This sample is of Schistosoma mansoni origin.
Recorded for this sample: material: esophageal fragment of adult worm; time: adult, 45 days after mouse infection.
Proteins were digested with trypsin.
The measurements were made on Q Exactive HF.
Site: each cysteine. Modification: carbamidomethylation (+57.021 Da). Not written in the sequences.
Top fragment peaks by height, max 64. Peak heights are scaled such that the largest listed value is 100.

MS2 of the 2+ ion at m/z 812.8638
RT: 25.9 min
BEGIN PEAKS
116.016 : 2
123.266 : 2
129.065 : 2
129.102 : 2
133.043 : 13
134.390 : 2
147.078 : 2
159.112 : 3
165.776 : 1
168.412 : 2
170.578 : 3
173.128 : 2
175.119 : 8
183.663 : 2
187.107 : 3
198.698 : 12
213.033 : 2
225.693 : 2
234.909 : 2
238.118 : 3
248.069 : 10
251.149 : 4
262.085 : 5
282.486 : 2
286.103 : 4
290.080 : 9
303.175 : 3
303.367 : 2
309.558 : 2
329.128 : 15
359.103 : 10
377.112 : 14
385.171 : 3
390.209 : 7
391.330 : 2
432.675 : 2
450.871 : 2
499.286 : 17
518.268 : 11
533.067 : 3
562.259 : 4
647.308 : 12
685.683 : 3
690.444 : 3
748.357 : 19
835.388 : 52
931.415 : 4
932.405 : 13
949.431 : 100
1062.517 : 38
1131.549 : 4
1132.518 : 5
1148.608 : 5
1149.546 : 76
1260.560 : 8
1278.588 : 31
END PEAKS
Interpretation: VSCESLNSTEQSQR (99%)
Modifications: only the fixed ones
Precursor error: -1.7 ppm
Bond coverage: 12 of 13
Order not shown by the fragments: V1-S2
Fragment assignments:
175.119,y1
303.175,y2
390.209,y3
518.268,y4
647.308,y5
748.357,y6
835.388,y7
949.431,y8
1062.517,y9
1149.546,y10
1278.588,y11
187.107,b2
931.415,y8-H2O
932.405,y8-NH3
1132.518,y10-NH3
329.128,b3-H2O
159.112,a2
248.069,SC internal
262.085,CE-CO internal
290.080,CE internal
359.103,SCE-H2O internal
377.112,SCE internal
133.043,imm. C(cam)